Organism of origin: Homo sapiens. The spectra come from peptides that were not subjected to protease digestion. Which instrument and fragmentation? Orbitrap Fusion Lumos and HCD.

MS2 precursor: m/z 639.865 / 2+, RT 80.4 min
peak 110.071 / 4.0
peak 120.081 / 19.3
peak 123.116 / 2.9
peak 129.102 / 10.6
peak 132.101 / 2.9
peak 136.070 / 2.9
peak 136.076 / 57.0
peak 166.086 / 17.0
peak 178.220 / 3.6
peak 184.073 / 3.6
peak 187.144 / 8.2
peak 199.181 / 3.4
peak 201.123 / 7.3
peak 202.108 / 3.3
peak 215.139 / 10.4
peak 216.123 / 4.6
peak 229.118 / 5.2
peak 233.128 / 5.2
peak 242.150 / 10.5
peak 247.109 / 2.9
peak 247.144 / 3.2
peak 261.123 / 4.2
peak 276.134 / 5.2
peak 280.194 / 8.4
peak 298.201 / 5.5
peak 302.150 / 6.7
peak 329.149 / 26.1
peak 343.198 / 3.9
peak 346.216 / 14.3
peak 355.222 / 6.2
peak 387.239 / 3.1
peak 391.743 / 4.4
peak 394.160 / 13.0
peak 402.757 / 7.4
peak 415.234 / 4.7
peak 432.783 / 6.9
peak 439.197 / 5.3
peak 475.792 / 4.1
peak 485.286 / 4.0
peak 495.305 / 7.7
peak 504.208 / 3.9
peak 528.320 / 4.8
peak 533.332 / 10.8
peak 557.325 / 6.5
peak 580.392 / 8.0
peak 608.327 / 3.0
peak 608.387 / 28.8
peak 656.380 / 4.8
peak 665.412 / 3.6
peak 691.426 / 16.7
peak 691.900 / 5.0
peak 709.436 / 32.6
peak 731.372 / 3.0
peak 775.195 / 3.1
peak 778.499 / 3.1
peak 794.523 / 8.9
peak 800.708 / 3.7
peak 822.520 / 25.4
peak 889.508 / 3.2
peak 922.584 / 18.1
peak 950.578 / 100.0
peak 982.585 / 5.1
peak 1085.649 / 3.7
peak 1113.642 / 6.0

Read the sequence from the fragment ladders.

Precursor at m/z 639.865 and 2+, hence neutral mass 1277.715 Da.

b-ion series, N-terminus onward, starting at 1.007 (a proton):
b(n) 495.305: +494.298 = a gap of unknown composition
b(n) 608.387: +113.082 = L/I
b(n) 709.436: +101.049 = T
b(n) 822.520: +113.084 = L/I
b(n) 950.578: +128.058 = Q
b(n) 1113.642: +163.064 = Y
Beyond the last b ion, up to the whole peptide (MH+, less water): 147.07 = F

What the steps support is <gap 494.298>LTLQYF; they leave the rest open. Any L could be I.

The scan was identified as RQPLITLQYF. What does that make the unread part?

494.298 Da is RQPL, whose residues add up to 494.297.
Calculated mass 1277.713 Da; observed 1277.715 Da.

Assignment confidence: 0.99
Annotation: [(950.58, "b8"), (136.08, "imm. Y"), (709.44, "b6"), (608.39, "b5"), (329.15, "y2"), (822.52, "b7"), (120.08, "imm. F"), (922.58, "a8"), (166.09, "y1"), (691.43, "b6-H2O"), (346.22, "b6-H2O++"), (242.15, "internal LQ"), (215.14, "internal IT"), (794.52, "a7"), (187.14, "internal IT-CO"), (580.39, "a5"), (495.31, "b4"), (402.76, "b7-H2O++"), (557.33, "b9++"), (355.22, "b6++"), (1113.64, "b9"), (439.20, "y3-H2O"), (475.79, "b8++"), (343.20, "internal TLQ"), (1085.65, "a9")]